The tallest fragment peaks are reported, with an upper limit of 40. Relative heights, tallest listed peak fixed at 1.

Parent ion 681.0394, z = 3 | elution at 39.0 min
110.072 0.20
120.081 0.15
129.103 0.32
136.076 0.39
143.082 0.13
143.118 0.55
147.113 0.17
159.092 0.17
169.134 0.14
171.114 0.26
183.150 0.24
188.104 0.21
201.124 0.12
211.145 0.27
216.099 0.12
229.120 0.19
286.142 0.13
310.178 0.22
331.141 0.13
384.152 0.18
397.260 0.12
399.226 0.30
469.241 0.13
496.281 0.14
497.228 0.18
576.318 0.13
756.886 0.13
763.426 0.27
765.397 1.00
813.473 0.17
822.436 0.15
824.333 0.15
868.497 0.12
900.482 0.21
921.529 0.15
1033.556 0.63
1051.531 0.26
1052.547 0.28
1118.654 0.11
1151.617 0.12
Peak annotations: 147.113 [y(1)]; 397.260 [y(3)]; 813.473 [y(7)]; 1033.556 [y(9)]; 765.397 [y(14)^2+]; 171.114 [b(2)]; 399.226 [b(4)]; 129.103 [y(1)-H2O]; 756.886 [y(14)-NH3^2+]; 143.118 [a(2)]; 183.150 [int(LP-CO)]; 201.124 [int(ID-CO)]; 211.145 [int(LP)]; 229.120 [int(ID)]; 384.152 [int(PGDN)]; 110.072 [immonium H]; 136.076 [immonium Y]
Ranked matches: {"GIIDLPGDNIGYMATLHLK": "90%"}
Mods: none | Formula: C92H149N23O27S | Calculated monoisotopic mass: 2040.0714 Da | Intensity explained: 58% | Backbone bonds with an ion: 7 of 18 | Protein: AsmA family protein (DVU_0815, Q72DW4) | Taxon: Nitratidesulfovibrio vulgaris | Measured neutral mass: 2040.096 Da

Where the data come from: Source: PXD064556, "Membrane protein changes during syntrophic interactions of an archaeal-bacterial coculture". The study covers Nitratidesulfovibrio vulgaris str. Hildenborough and Methanococcus maripaludis S2. The digesting enzyme was trypsin. Data were collected with HCD fragmentation on Orbitrap Exploris 480.